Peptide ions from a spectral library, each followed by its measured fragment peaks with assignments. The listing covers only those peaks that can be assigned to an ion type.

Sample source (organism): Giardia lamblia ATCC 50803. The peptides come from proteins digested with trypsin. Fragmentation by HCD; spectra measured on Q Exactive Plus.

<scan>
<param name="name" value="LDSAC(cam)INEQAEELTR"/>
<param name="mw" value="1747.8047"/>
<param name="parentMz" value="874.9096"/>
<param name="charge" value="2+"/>
<mz>133.043 159.077 175.119 201.124 228.134 229.118 232.075 246.127 274.121 276.165 298.138 319.107 369.176 387.187 389.249 434.134 518.292 547.216 647.334 718.374 829.414 846.433 975.470 1072.498 1089.513 1185.576 1202.597 1362.631 1433.672</mz>
<intensity>203 76 227 131 95 168 91 135 83 118 170 121 172 112 159 47 198 196 193 311 92 370 291 129 999 78 497 356 69</intensity>
<ann>"C(cam) immonium" "internal SA" "y1" "a2" "internal IN" "b2" "internal AC(cam)" "internal C(cam)I-CO" "internal C(cam)I" "y2" "b3-H2O" "internal SAC(cam)" "b4-H2O" "b4" "y3" "internal DSAC(cam)" "y4" "b5" "y5" "y6" "y7-NH3" "y7" "y8" "y9-NH3" "y9" "y10-NH3" "y10" "y11" "y12"</ann>
</scan>
Reliability: very high

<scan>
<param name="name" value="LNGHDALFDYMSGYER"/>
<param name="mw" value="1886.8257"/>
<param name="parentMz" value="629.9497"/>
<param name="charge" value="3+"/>
<mz>136.076 157.134 175.119 185.129 200.139 228.134 263.103 467.225 492.231 524.246 608.282 611.278 721.363 742.319 868.435 905.381 983.458 1020.407 1146.519</mz>
<intensity>798 76 285 64 95 107 94 64 94 308 158 999 195 436 62 143 304 125 125</intensity>
<ann>"Y immonium" "internal AL-CO" "y1" "internal AL" "a2" "b2" "internal FD" "y3" "b9++" "y4" "b6" "y5" "b7" "y6" "b8" "y7" "b9" "y8" "b10"</ann>
</scan>
Reliability: very high

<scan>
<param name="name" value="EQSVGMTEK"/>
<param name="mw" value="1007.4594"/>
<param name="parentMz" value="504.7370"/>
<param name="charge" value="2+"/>
<mz>72.081 74.061 84.045 84.081 101.071 102.055 129.102 130.086 147.113 240.098 241.081 244.129 258.109 258.145 276.156 327.130 377.203 508.243 565.264 664.332 751.366</mz>
<intensity>813 91 359 367 134 305 999 146 271 492 64 69 100 92 112 216 175 63 725 147 401</intensity>
<ann>"V immonium" "T immonium" "E-H2O immonium" "K-NH3 immonium" "Q immonium" "a1" "y1-H2O" "y1-NH3" "y1" "b2-H2O" "b2-NH3" "internal SVG" "b2" "y2-H2O" "y2" "b3-H2O" "y3" "y4" "y5" "y6" "y7"</ann>
</scan>
Reliability: very high